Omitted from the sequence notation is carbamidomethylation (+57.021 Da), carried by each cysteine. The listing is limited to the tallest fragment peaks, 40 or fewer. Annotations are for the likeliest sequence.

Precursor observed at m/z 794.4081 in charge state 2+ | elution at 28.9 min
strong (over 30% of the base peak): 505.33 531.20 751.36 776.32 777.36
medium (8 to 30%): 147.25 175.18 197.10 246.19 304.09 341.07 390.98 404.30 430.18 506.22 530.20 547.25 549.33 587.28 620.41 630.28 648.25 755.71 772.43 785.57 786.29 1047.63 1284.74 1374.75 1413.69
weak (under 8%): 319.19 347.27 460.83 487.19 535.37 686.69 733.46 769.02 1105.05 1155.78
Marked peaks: {"175.18": "y1 +R", "304.09": "y2 +E", "1047.63": "y10", "1374.75": "y13 +LTI", "1155.78": "b12", "1284.74": "b13 +E", "1413.69": "b14 +E", "197.10": "b2-NH3", "785.57": "parent-H2O++", "786.29": "parent-NH3++"}
Candidate: GRLTIANATAGEEER
Assignment confidence: highly likely
Other contenders: none found
Chemical formula: C64H110N22O25 | Error: +0.3 ppm | Matched intensity: 22% | Bond coverage: 5 of 14 | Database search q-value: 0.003 | Protein match: Translation initiation factor IF-2 (infB, A0A2N9AQR3) | Protein positions: 361-375 | Taxon: Methylorubrum extorquens | Neutral mass: 1586.802 Da | Stretches of unproven order: G1-R2, L3-I5, A6-E12

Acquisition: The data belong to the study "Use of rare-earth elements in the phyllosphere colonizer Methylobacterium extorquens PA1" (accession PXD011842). The sample material stems from Methylorubrum extorquens PA1. Sample details: strain: PA1; material: bacterial cells. Proteins were subjected to digestion with trypsin. Fragment spectra were generated by HCD and measured on Orbitrap Fusion. Fragment m/z values are accurate only to about 0.5.